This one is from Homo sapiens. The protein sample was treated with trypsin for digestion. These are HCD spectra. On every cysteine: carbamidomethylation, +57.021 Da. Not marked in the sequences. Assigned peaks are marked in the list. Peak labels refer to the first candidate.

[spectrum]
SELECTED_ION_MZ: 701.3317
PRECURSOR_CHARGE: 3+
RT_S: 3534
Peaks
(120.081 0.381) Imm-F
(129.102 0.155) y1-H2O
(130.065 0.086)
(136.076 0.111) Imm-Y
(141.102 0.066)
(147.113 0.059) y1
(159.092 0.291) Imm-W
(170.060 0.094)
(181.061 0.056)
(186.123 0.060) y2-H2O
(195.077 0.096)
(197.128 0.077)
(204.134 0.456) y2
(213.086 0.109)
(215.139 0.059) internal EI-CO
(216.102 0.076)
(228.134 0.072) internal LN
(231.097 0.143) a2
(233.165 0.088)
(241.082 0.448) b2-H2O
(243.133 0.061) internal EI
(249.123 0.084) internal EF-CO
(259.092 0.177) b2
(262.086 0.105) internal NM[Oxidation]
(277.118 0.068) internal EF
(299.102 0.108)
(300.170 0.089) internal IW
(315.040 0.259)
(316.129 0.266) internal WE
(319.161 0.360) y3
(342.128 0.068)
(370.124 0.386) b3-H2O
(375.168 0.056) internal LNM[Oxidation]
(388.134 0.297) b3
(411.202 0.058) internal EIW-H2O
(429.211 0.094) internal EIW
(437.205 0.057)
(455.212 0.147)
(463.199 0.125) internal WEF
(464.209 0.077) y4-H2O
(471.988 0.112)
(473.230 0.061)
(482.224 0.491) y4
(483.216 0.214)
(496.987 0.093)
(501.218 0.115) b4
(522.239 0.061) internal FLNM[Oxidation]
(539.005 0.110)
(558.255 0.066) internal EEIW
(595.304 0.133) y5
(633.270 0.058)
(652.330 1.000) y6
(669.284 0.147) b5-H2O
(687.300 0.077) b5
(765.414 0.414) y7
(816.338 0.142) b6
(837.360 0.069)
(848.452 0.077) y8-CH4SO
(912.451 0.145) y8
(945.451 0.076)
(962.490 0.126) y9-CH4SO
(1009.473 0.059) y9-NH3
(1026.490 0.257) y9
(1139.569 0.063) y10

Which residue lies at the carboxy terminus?
Lysine, i.e. K.

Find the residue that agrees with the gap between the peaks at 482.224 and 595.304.
A gap of 113.080 fits leucine or isoleucine (L/I), residue mass 113.084.

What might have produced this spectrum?
1. EEEIWEFLNM[Oxidation]LGIYDGK (0.99)

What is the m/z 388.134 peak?
Ion b3 is the peak at m/z 388.134: the first 3 residues (EEE), charge 1+.

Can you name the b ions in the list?
b2, b3, b4, b5 and b6.

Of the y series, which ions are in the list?
y1, y2, y3, y4, y5, y6, y7, y8, y9 and y10.

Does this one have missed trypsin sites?
No, none.